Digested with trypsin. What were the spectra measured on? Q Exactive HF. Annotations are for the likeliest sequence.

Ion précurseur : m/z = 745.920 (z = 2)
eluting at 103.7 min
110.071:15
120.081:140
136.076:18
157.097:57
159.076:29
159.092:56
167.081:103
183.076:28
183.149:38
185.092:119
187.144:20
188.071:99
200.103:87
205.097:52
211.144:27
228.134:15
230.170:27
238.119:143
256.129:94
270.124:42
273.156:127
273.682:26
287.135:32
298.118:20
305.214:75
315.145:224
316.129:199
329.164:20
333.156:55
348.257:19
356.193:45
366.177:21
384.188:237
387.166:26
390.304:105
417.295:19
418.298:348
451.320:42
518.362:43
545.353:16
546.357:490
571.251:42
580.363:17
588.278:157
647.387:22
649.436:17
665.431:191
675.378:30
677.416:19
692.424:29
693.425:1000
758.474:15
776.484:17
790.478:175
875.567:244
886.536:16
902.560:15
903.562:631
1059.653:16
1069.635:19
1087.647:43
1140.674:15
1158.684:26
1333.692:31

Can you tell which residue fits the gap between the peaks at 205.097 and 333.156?
Gap 128.059: glutamine (Q), residue mass 128.059.

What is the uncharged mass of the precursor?
1489.825 Da, calculated as (m/z − 1.00728) × 2.

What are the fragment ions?
205.097 is y1 +W, 333.156 is y2 +Q, 588.278 is y5 +PSA, 418.298 is b1 +[TMTpro]-L, 546.357 is b2 +Q, 693.425 is b3 +F, 790.478 is b4 +P, 903.562 is b5 +L, 1087.647 is b7 +PS, 1158.684 is b8 +A, 315.145 is y2-H2O, 316.129 is y2-NH3, 387.166 is y3-NH3, 571.251 is y5-NH3, 886.536 is b5-NH3, 1069.635 is b7-H2O, 1140.674 is b8-H2O, 390.304 is a1, 518.362 is a2, 665.431 is a3, 875.567 is a5, 1059.653 is a7, 157.097 is int(PS-CO), 159.076 is int(SA), 167.081 is int(PS-H2O), 183.149 is int(PL-CO), 185.092 is int(PS), 200.103 is int(AQ), 211.144 is int(PL), 238.119 is int(PSA-H2O), 256.129 is int(PSA), 287.135 is int(SAQ), 384.188 is int(PSAQ), 120.081 is Imm-F, 159.092 is Imm-W, 305.214 is intact tag

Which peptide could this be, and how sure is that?
[TMTpro]-LQFPLPSAQW, near certain, 99%

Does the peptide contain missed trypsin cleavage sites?
No.

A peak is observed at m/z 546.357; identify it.
The peak at m/z 546.357 comes from b2, that is, the first 2 residues (LQ), charge 1+.

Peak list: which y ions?
y1, y2 and y5.

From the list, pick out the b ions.
b1, b2, b3, b4, b5, b7 and b8.